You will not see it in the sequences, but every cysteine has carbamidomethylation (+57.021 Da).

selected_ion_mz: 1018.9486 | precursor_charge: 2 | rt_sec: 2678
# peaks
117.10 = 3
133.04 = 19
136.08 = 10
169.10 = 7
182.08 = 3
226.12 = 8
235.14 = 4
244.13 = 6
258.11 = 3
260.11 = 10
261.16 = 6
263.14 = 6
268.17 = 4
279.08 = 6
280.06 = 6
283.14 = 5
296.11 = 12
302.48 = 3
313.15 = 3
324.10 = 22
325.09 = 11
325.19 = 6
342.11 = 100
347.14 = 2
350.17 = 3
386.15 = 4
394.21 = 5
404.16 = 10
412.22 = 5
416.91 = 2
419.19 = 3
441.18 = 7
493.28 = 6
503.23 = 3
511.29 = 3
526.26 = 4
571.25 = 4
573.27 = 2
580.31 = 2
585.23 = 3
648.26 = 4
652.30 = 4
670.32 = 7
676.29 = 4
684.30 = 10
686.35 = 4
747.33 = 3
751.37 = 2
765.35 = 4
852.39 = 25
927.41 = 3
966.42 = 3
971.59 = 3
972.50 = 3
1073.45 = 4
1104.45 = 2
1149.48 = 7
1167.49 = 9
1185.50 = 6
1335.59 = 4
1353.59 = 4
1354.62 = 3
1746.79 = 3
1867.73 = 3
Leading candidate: VYSTSSSAGSGGGSPAVGSVCY (90%)
Monoisotopic mass: 2035.8793 Da | Bonds covered: 9 of 21 | Protein: Keratin, type II cytoskeletal 1b (KRT77, Q7Z794) | Position in protein: 18-39 | Taxon: Homo sapiens | Measured neutral mass: 2035.883 Da | Specificity: one end was not made by the enzyme
Assignments: 133.04 = Imm-C(cam), 136.08 = Imm-Y, 169.10 = int. PA, 182.08 = y1, 226.12 = int. VGS-H2O, 235.14 = a2, 244.13 = int. VGS, 260.11 = int. VC, 263.14 = b2, 268.17 = int. PAV, 313.15 = int. GSPA, 324.10 = y2-H2O, 325.19 = int. PAVG, 342.11 = y2, 347.14 = int. SVC, 350.17 = b3, 404.16 = int. GSVC, 412.22 = int. PAVGS, 441.18 = y3, 511.29 = int. PAVGSV, 585.23 = y5, 684.30 = y6, 765.35 = b8-H2O, 852.39 = y8, 927.41 = b10, 966.42 = b11-H2O, 1167.49 = b14-H2O, 1185.50 = b14, 1335.59 = b16-H2O, 1353.59 = b16

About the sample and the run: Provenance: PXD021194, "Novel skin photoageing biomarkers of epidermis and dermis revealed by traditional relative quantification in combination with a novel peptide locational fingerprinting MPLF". organism=Homo sapiens. Digestion was done with trypsin. Mass spectrometer: Q Exactive. Fragmentation method: HCD.